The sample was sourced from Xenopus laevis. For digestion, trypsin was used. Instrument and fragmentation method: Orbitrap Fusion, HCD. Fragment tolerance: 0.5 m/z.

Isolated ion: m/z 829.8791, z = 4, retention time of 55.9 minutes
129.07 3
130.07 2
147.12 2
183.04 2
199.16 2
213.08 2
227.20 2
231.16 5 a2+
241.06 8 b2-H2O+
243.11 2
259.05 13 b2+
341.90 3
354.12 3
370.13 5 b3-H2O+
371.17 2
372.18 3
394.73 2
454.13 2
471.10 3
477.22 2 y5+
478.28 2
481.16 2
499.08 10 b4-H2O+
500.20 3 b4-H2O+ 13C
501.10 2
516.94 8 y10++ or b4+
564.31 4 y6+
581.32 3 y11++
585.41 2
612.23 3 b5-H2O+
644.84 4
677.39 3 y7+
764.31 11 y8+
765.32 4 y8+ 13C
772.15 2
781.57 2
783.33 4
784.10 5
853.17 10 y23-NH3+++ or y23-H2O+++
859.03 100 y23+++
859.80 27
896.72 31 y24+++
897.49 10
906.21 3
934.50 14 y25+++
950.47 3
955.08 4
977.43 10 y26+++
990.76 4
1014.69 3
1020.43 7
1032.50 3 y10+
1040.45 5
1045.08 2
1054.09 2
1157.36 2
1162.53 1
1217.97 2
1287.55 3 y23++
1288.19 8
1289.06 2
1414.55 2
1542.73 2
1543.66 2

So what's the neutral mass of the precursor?
3315.487 Da; that is (m/z − 1.00728) times 4.

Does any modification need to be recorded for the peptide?
No modifications to list.

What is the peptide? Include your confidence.
- EEEELLPESERPEMLSEQEHMSISGSSAR (confidence 0.99)